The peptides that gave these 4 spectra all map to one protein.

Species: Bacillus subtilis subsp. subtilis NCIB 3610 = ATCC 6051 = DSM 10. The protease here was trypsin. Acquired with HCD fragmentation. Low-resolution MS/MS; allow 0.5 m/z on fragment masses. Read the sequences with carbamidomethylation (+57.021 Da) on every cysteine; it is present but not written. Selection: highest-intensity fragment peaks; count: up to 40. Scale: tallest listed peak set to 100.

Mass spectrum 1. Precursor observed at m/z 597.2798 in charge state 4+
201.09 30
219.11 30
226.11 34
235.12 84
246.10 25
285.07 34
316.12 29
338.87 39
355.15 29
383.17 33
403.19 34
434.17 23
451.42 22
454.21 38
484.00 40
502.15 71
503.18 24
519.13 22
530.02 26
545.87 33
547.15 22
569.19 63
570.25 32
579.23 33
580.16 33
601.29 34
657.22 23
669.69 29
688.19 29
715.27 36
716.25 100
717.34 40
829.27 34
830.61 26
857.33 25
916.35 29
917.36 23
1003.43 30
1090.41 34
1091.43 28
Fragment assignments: y2 +VK 246.10; y3 +H 383.17; y4 +A 454.21; y5 +D 569.19; y5^2 285.07; y6 +F 716.25; y7 +L 829.27; y8 +S 916.35; y9 +S 1003.43; y9^2 502.15; y10 +S 1090.41; y10^2 545.87; b4 434.17; b5 +L 547.15; a2 235.12; a5 519.13; y5 13C 570.25; y6 13C 717.34; y10 13C 1091.43
Putative peptide: YVNGLESSAEDMSSSLFDAHVK (secure)

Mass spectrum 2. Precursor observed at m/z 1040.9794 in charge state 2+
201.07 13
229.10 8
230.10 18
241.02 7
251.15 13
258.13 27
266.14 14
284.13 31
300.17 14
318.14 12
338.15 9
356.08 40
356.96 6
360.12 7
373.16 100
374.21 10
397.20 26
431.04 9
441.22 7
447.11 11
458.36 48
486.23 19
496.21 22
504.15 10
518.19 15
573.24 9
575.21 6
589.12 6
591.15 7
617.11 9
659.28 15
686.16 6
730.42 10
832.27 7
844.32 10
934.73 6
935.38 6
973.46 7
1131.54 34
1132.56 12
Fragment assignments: y2 +HK 284.13; y3 +L 397.20; y4 +V 496.21; y5 +Y 659.28; y6 +A 730.42; y7 +N 844.32; y8 +E 973.46; y10 +GT 1131.54; b2 +WA 258.13; b3 +D 373.16; b4 +I 486.23; b5 +M 617.11; y2-18 266.14; b2-17 241.02; b6-18 686.16; a2 230.10; a5 589.12; b3 13C 374.21; y10 13C 1132.56
Putative peptide: WADIMSMDGTENAYVLHK (secure)

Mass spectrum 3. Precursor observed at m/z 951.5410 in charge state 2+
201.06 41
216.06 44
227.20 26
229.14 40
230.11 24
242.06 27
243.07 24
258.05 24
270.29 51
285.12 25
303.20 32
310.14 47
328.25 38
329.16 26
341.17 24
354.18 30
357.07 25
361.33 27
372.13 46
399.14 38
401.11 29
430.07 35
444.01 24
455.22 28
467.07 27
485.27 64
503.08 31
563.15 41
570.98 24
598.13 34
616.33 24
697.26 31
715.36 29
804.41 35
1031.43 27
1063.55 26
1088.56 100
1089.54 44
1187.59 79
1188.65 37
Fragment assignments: y3 +TIK 361.33; y5 +MA 563.15; y8 +AGL 804.41; y11 +GGL 1031.43; y12 +G 1088.56; y13 +V 1187.59; b2 +SQ 216.06; b3 +S 303.20; b5 +SI 503.08; b6 +I 616.33; b7 +V 715.36; y2-18 242.06; b3-18 285.12; b4-18 372.13; b5-18 485.27; b7-18 697.26; y12 13C 1089.54; y13 13C 1188.65
Putative peptide: SQSSIIVVGGGLAGLMATIK (secure)

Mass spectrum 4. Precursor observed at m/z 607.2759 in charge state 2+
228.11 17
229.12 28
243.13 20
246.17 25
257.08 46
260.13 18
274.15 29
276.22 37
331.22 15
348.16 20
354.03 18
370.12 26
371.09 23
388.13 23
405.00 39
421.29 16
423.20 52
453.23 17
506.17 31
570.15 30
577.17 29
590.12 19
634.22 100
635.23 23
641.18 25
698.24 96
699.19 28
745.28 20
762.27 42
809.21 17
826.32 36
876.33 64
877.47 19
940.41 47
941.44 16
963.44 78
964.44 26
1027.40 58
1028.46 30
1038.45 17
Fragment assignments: y2 +TR 276.22; y3 +F 423.20; y4 +M[Oxidation] 570.15; y5 +A 641.18; y6 +G 698.24; y7 +Q 826.32; y8 +N 940.41; y9 +S 1027.40; b2 +WS 274.15; b3 +N 388.13; b3-18 370.12; a2 246.17; y6 13C 699.19; y8 13C 941.44; y9 13C 1028.46
Putative peptide: WSNQGAM[Oxidation]FTR (secure)

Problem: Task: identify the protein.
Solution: Succinate dehydrogenase flavoprotein subunit (sdhA, P08065).

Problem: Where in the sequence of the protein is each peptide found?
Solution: SQSSIIVVGGGLAGLMATIK (2-21), YVNGLESSAEDMSSSLFDAHVK (409-430), WADIMSMDGTENAYVLHK (436-453), WSNQGAMFTR (497-506).

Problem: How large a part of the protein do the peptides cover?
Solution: They account for 70 of the protein's 586 residues (12%).